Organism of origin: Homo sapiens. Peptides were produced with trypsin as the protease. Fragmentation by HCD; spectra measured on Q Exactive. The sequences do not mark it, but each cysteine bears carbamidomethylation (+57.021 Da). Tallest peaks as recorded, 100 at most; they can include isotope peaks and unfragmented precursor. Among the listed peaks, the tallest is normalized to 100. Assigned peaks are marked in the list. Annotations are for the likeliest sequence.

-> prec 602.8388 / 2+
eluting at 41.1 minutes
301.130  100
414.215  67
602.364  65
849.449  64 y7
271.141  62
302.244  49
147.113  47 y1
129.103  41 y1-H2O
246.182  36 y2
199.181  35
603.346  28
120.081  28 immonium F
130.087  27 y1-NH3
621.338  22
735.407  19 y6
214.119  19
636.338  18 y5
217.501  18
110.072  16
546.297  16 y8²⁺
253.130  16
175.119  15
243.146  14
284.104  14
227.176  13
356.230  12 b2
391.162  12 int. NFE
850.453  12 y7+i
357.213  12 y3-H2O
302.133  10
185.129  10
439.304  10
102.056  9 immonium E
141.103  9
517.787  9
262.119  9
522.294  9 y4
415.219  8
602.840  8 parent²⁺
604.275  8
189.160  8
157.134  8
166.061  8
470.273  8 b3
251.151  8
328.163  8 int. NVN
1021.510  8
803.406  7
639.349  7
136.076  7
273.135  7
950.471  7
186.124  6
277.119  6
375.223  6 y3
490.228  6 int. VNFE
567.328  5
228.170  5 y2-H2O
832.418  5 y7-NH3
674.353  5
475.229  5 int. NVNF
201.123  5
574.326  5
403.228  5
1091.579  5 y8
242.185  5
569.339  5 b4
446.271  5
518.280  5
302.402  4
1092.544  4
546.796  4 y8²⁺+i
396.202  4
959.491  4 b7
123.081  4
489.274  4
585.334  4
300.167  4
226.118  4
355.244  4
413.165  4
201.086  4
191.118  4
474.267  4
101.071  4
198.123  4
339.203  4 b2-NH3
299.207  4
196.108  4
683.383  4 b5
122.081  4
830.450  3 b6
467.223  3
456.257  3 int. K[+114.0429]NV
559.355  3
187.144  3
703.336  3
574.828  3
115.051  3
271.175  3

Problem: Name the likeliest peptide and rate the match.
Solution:
1. LK[+114.0429]NVNFEVK (99%)